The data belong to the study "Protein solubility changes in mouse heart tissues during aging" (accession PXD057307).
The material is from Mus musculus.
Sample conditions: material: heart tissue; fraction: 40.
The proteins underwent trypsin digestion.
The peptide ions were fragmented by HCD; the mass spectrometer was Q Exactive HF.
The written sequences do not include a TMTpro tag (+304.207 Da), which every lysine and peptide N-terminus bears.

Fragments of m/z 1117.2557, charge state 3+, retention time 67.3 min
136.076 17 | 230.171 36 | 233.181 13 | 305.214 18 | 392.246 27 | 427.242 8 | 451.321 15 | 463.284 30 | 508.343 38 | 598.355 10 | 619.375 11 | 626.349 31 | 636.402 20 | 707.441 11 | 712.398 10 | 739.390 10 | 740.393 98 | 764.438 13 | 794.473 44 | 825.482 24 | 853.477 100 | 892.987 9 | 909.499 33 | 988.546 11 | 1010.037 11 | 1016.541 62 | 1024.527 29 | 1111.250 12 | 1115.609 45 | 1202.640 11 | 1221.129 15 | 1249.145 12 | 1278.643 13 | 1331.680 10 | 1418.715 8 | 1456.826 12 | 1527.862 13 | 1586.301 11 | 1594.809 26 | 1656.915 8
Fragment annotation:
mz,ion
136.076,imm Y
305.214,tag ion
392.246,b1+
451.321,y1+
463.284,b2+
508.343,y2+
598.355,a3+
619.375,y3-NH3+
626.349,b3+
636.402,y3+
707.441,y4+
712.398,a4+
740.393,b4+
764.438,y9++
794.473,y5+
825.482,a5+
853.477,b5+
892.987,y11++
909.499,y6+
988.546,a6+
1010.037,y13++
1016.541,b6+
1024.527,y7+
1111.250,prec-H2O+++
1115.609,b7+
1202.640,b8+
1221.129,b16++
1249.145,y17++
1278.643,b17++
1331.680,b9+
1418.715,b10+
1456.826,y8+
1527.862,y9+
1656.915,y10+
Matches: {"SAYNIYVSESFQEAKDDSAQGK": "99%"}
Chemical formula: C129[13C]21H232N30[15N]6O49; Precursor mass error: +4.7 ppm; Bond coverage: 21 of 21; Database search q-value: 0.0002; Species: Mus musculus